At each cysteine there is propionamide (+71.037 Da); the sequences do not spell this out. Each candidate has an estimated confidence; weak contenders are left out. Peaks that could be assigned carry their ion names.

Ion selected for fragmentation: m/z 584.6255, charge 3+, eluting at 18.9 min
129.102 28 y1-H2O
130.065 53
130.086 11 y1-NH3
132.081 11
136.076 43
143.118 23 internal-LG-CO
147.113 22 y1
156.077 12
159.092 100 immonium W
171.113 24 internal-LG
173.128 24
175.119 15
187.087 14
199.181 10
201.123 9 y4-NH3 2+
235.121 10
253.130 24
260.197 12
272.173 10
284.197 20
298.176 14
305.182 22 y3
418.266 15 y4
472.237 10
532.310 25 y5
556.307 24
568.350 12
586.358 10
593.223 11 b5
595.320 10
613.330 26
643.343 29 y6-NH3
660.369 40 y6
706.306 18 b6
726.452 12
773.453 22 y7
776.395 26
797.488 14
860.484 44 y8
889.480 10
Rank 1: SM(ox)KDDLWSIQNLGTK
P(correct): 0.99
Mods: oxidation on M2; Chemical formula: C75H122N20O26S; Calculated mass: 1750.8560 Da; Precursor error: -0.7 ppm; Share of listed intensity explained: 51%; Bonds covered: 9 of 14; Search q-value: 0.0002; Protein match: Integrin beta-3 (ITGB3, P05106); Taxon: Homo sapiens; Peptide ends: one end was not made by the enzyme; Residues whose order the peaks leave open: S1-D5, G13-T14

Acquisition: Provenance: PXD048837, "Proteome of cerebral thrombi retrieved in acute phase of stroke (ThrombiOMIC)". Sample organism: Homo sapiens. Thrombi homogenized in urea/thiourea/DDM/DTT lysis buffer, 100 µg protein short-run on urea PAGE, gel cut at 40 kDa, in-gel trypsin digestion; nanoLC (EASY-Spray C18, 120 min gradient) on Q Exactive Plus, label-free DDA. Cleaved with trypsin. Precursor fragmentation: HCD.